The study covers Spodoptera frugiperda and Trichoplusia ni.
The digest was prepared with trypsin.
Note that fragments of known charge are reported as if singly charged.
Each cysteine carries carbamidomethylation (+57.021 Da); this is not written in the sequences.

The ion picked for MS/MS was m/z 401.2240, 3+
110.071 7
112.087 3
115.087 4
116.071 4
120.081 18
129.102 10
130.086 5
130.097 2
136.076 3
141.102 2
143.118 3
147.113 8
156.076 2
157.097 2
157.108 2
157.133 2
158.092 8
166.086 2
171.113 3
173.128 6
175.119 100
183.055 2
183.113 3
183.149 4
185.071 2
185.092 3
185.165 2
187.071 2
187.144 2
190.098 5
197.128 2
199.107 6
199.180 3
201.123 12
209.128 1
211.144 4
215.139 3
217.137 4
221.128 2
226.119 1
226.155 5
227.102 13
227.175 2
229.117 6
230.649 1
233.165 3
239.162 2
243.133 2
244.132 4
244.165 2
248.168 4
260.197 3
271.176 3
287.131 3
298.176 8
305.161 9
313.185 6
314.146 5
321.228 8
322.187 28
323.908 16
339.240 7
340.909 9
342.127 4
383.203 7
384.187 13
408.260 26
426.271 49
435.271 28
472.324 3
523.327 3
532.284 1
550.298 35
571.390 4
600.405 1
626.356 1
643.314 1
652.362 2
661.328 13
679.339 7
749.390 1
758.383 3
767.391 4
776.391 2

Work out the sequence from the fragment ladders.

With m/z 401.2240 and charge 3+, the precursor has a neutral mass of 1200.650 Da.

Take water plus a proton (19.018) as the start and read the y series from the C-terminus:
y1 175.119: +156.101 = R
y2 322.187: +147.068 = F
y3 435.271: +113.084 = L/I
y4 550.298: +115.027 = D
y5 679.339: +129.041 = E
y6 776.391: +97.052 = P
MH+ exceeds the last y ion by 425.27, corresponding to a stretch of undetermined residues

Here is the b series, read from the N-terminus and starting from a proton (1.007):
b2 226.155: +225.148 = a mass that would fit K + P
b3 339.240: +113.085 = L/I
b4 426.271: +87.031 = S
b5 523.327: +97.056 = P
b6 652.362: +129.035 = E
b7 767.391: +115.029 = D
Taking water and the last b ion from MH+ leaves 416.26 = a stretch of undetermined residues

What the steps support is <gap 225.148>LSPEDLFR; they leave the rest open. Mass does not tell L from I, so L stands for either.

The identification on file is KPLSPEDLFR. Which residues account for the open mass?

- KP: calculated 225.148, observed 225.148
Its calculated mass is 1200.650 Da, and the precursor gives 1200.650.

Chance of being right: 0.99
Fragment assignments:
| m/z | ion |
|---|---|
| 112.087 | immonium R-NH3 |
| 120.081 | immonium F |
| 157.097 | internal SP-CO |
| 157.108 | y1-H2O |
| 158.092 | y1-NH3 |
| 173.128 | internal LS-CO |
| 175.119 | y1 |
| 183.113 | internal LS-H2O |
| 183.149 | internal PL-CO |
| 185.092 | internal SP |
| 199.107 | internal PE-CO |
| 201.123 | internal LS |
| 209.128 | b2-NH3 |
| 211.144 | internal PL |
| 226.155 | b2 |
| 227.102 | internal PE |
| 229.117 | internal DL |
| 298.176 | internal PLS |
| 305.161 | y2-NH3 |
| 321.228 | b3-H2O |
| 322.187 | y2 |
| 339.240 | b3 |
| 342.127 | internal PED |
| 408.260 | b4-H2O |
| 426.271 | b4 |
| 435.271 | y3 |
| 523.327 | b5 |
| 532.284 | y4-H2O |
| 550.298 | y4 |
| 652.362 | b6 |
| 661.328 | y5-H2O |
| 679.339 | y5 |
| 758.383 | y6-H2O |
| 767.391 | b7 |
| 776.391 | y6 |